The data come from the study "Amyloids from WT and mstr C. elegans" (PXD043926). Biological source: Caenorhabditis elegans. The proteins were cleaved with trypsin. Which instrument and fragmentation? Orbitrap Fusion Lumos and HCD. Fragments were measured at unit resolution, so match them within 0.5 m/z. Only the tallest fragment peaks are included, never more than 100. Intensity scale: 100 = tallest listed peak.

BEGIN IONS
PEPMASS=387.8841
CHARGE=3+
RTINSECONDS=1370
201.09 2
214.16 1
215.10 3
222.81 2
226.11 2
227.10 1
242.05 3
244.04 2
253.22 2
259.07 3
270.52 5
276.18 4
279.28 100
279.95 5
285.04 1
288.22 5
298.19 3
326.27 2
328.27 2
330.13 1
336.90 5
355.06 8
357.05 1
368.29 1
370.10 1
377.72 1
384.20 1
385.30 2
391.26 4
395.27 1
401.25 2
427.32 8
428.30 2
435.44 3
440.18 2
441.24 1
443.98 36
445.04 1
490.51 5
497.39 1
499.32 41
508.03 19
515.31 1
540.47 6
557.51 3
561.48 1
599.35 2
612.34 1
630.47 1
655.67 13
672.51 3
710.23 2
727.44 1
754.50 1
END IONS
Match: FQDVDIRIR
P(correct): 99%
Chemical formula: C51H84N16O15 | Precursor mass error: +0.2 ppm | Share of listed intensity explained: 59% | Backbone bonds with an ion: 6 of 8 | From protein: Small ribosomal subunit protein uS9 (rps-16, Q22054) | Protein positions: 61-69 | Taxon: Caenorhabditis elegans | Residues the ladder does not order: I6-R7, I8-R9
Peaks accounted for: {"y4++": 279.28, "y7++": 443.98, "y8++": 508.03, "y3-NH3": 427.32, "y4-NH3": 540.47, "y2": 288.22, "y5++": 336.90, "b2": 276.18, "b3": 391.26, "y4": 557.51, "y5": 672.51, "y3-NH3 13C": 428.30}